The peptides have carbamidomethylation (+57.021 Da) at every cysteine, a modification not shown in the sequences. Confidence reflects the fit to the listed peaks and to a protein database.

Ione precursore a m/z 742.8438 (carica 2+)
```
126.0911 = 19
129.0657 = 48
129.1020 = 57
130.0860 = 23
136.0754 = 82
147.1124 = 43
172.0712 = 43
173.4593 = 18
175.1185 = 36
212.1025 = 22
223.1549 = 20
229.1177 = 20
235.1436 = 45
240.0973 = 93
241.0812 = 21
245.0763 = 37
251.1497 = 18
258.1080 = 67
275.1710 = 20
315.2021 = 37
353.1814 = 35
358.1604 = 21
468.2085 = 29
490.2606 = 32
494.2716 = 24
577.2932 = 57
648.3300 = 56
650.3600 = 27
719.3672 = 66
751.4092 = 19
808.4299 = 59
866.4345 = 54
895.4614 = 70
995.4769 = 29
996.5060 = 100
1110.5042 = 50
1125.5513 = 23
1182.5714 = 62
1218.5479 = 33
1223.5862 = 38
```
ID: GNMGETSGTGVAFTR - 0.99
Mods: none
Elemental formula: C60H97N19O23S
Monoisotopic mass: 1483.6725 Da
Precursor error: +0.3 ppm
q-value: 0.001
Peptide ends: one end was not made by the enzyme
Residues the ladder does not order: G1-N2, G10-V11, A12-T14
Identified fragments: b2 (172.0712); y1 (175.1185); y4 (494.2716); y6 (650.3600); y7 (751.4092); y8 (808.4299); y9 (895.4614); y10 (996.5060); y11 (1125.5513); y12 (1182.5714)

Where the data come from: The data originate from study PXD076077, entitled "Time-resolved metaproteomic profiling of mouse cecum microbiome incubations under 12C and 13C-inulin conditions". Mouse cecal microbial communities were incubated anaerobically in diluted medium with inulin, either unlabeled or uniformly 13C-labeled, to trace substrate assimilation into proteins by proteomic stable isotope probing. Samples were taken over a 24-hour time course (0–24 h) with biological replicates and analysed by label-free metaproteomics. Cleavage enzyme: trypsin. For these measurements the instrument was Orbitrap Fusion and fragmentation was done by HCD.